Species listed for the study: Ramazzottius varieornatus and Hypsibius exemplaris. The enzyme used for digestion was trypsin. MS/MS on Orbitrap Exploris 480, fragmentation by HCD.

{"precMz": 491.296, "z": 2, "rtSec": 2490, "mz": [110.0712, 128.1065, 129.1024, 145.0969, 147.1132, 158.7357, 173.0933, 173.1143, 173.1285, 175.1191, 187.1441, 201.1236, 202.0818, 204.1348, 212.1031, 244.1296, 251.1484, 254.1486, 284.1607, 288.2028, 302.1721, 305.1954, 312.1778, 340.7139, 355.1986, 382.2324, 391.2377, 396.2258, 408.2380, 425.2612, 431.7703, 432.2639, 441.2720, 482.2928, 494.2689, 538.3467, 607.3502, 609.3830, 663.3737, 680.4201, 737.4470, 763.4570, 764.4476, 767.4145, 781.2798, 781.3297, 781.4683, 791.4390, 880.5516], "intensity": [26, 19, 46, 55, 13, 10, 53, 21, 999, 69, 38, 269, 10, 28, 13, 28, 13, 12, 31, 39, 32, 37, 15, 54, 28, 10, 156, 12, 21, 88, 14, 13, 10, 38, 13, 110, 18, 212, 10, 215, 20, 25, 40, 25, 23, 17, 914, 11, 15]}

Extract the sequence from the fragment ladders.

Taking the precursor at m/z 491.296 with its charge of 2+, we get a neutral mass of 980.577 Da.

The y series goes from the C-terminus, and its starting value is water plus a proton (19.018):
y1 175.1191: +156.1013 = R
y2 288.2028: +113.0837 = L/I
y3 425.2612: +137.0584 = H
y4 538.3467: +113.0855 = L/I
y5 609.3830: +71.0363 = A
y6 680.4201: +71.0371 = A
y7 781.4683: +101.0482 = T
Last y ion to MH+: 200.12 = a gap, perhaps L/I + S, or T + V

b fragments, read from the N-terminus, starting with one proton (1.007):
b2 201.1236: +200.1163 = a gap, perhaps L/I + S, or T + V
b3 302.1721: +101.0485 = T

Partial sequence: <gap 200.1163>TAALHLR. Mass does not tell L from I, so L stands for either.

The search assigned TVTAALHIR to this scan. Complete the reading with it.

200.1163 = TV (calculated 200.116)
Calculated mass 980.577 Da; observed 980.577 Da.

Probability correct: 0.99
Marked peaks: immonium H 110.07, int TA-CO 145.10, int TA 173.09, a(2) 173.13, y(1) 175.12, b(2) 201.12, int TAA 244.13, int LH 251.15, b(3)-H2O 284.16, y(2) 288.20, b(3) 302.17, y(5)^2 305.20, y(6)^2 340.71, b(4)-H2O 355.20, y(7)-H2O^2 382.23, y(7)^2 391.24, y(3)-NH3 408.24, y(3) 425.26, y(8)-H2O^2 431.77, p-H2O^2 482.29, y(4) 538.35, y(5) 609.38, y(6) 680.42, y(7)-H2O 763.46, y(7)-NH3 764.45, y(7) 781.47